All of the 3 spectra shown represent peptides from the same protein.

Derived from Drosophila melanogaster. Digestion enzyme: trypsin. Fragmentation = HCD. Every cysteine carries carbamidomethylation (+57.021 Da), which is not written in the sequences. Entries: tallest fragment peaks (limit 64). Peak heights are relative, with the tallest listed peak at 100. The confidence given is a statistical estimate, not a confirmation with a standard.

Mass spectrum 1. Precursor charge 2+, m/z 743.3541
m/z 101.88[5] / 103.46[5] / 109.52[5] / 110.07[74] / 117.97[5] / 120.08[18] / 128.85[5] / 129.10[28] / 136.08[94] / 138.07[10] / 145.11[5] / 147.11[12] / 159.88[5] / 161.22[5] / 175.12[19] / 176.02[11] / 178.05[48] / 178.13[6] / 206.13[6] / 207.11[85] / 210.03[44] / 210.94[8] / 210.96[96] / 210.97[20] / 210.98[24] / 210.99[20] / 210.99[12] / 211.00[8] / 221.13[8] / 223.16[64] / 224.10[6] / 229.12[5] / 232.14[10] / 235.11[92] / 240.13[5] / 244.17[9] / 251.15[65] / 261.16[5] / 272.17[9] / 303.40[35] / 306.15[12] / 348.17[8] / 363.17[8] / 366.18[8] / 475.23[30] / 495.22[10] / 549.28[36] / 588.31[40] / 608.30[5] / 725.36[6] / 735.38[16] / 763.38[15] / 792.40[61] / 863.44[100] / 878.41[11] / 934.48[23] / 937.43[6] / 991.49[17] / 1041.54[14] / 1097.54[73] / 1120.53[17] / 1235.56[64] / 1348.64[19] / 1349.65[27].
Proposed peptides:
  HLDELDVDYNPR	firm
Assigned peaks: 136.08 [imm. Y]; 110.07 [imm. H]; 251.15 [b2]; 223.16 [a2]; 1235.56 [y10]; 549.28 [y4]; 1348.64 [y11]; 175.12 [y1]; 1120.53 [y9]; 991.49 [y8]; 763.38 [y6]; 878.41 [y7]; 495.22 [b4]; 272.17 [y2]; 366.18 [b3]; 348.17 [b3-H2O]; 937.43 [b8]; 608.30 [b5]

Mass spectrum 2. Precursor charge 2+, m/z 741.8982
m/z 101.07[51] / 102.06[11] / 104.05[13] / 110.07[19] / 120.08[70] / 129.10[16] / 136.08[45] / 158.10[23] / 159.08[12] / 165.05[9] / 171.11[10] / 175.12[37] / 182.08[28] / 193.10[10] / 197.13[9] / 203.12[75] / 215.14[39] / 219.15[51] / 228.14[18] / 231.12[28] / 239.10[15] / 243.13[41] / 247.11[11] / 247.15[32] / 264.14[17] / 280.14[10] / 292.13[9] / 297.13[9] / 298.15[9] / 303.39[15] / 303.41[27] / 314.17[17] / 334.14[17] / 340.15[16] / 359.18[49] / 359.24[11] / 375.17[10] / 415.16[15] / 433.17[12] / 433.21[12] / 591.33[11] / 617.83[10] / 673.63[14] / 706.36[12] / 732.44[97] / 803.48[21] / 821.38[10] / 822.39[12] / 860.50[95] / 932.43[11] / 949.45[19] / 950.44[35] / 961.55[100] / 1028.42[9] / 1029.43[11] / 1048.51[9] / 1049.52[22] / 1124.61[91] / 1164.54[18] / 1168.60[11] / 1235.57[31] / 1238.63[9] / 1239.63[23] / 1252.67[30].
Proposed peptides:
  MVQYTGAPYLALR	firm
Assigned peaks: 961.55 [y9]; 732.44 [y6]; 860.50 [y8]; 1124.61 [y10]; 203.12 [a2]; 101.07 [imm. Q]; 359.18 [b3]; 136.08 [imm. Y]; 175.12 [y1]; 1252.67 [y11]; 231.12 [b2]; 803.48 [y7]; 228.14 [internal-VQ]; 264.14 [internal-QY-CO]; 104.05 [imm. M]; 159.08 [internal-TG]; 359.24 [y3]; 617.83 [y11-H2O(2+)]; 292.13 [internal-QY]

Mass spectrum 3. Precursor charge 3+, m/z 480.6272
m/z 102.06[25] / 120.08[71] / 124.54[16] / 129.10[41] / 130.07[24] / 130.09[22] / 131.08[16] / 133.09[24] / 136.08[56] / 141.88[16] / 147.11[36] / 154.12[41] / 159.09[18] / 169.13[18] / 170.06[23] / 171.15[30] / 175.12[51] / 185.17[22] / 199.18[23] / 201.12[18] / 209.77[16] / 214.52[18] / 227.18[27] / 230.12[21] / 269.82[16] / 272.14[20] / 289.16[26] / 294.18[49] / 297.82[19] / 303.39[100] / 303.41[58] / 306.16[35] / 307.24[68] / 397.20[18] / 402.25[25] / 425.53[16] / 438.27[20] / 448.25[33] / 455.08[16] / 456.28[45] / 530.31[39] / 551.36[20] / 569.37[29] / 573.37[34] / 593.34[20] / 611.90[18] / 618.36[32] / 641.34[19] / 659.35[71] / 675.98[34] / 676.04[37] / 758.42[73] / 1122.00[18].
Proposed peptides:
  ILTQIIVEQLNR	firm
Assigned peaks: 758.42 [y6]; 659.35 [y5]; 175.12 [y1]; 456.28 [b4]; 530.31 [y4]; 569.37 [b5]; 227.18 [b2]; 289.16 [y2]; 402.25 [y3]; 102.06 [imm. E]; 199.18 [a2]; 551.36 [b5-H2O]; 438.27 [b4-H2O]; 272.14 [y2-NH3]; 641.34 [y5-H2O]

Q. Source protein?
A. GH05406p (mRpS30, Q9VXP3).

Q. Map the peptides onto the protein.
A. ILTQIIVEQLNR (172-183), HLDELDVDYNPR (195-206), MVQYTGAPYLALR (243-255).

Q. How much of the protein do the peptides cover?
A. Covered: 37 of 557 residues = 7%.